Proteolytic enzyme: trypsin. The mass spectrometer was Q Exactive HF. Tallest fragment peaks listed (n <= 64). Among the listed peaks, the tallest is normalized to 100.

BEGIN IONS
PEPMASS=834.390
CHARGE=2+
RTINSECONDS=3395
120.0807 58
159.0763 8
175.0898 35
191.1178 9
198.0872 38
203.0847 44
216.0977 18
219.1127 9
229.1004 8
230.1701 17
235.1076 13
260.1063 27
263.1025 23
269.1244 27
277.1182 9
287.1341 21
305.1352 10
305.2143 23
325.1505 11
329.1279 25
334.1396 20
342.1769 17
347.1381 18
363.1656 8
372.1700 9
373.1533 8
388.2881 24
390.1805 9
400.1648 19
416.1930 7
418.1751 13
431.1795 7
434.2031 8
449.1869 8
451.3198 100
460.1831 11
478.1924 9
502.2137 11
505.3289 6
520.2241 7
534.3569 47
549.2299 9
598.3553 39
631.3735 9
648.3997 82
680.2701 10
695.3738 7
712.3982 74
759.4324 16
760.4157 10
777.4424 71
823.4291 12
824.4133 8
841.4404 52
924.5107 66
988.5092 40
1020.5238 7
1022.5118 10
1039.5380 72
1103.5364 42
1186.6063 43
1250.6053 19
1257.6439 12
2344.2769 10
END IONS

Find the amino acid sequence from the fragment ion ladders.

The precursor ion (m/z 834.390, charge 2+) has a neutral mass of 1666.765 Da.

The y ladder begins at 19.018 (water plus a proton) and is read from the C-terminus:
y1 451.3198: +432.3020 = K(+304.21)
y2 598.3553: +147.0355 = M(+15.99)
y3 712.3982: +114.0429 = N
y4 841.4404: +129.0422 = E
y5 988.5092: +147.0688 = F
y6 1103.5364: +115.0272 = D
y7 1250.6053: +147.0689 = F
From the last y ion to the whole peptide (MH+): 417.17 = an unassigned stretch

b series | from N-terminus | start H+ (1.007):
b2 203.0847: +202.0774 = a gap (could be A + M, or D + S, or T + T, in either order)
b3 260.1063: +57.0216 = G
b4 347.1381: +87.0318 = S
b5 418.1751: +71.0370 = A
b7 680.2701: +262.0950 = a gap (could be D + F, or M + M, in either order)

What the steps support is <gap 202.0774>GSAFDFENM(ox)K(tmtpro); they leave the rest open.

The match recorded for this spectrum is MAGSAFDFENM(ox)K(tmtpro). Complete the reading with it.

MA accounts for the 202.0774 gap (calc. 202.078).
Calculated mass 1666.766 Da; observed 1666.765 Da.

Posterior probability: 99%
Matched peaks:
m/z 451.3198: y1
m/z 598.3553: y2
m/z 712.3982: y3
m/z 841.4404: y4
m/z 988.5092: y5
m/z 1103.5364: y6
m/z 1250.6053: y7
m/z 203.0847: b2
m/z 260.1063: b3
m/z 347.1381: b4
m/z 418.1751: b5
m/z 680.2701: b7
m/z 534.3569: y2-CH4SO
m/z 648.3997: y3-CH4SO
m/z 695.3738: y3-NH3
m/z 777.4424: y4-CH4SO
m/z 823.4291: y4-H2O
m/z 824.4133: y4-NH3
m/z 924.5107: y5-CH4SO
m/z 1039.5380: y6-CH4SO
m/z 1186.6063: y7-CH4SO
m/z 1257.6439: y8-CH4SO
m/z 329.1279: b4-H2O
m/z 400.1648: b5-H2O
m/z 175.0898: a2
m/z 390.1805: a5
m/z 159.0763: internal-SA
m/z 191.1178: internal-AF-CO
m/z 198.0872: internal-AGS-H2O
m/z 216.0977: internal-AGS
m/z 219.1127: internal-AF
m/z 235.1076: internal-FD-CO
m/z 263.1025: internal-FD
m/z 277.1182: internal-FE
m/z 287.1341: internal-AGSA
m/z 334.1396: internal-AFD
m/z 363.1656: internal-GSAF
m/z 120.0807: F immonium
m/z 305.2143: tag ion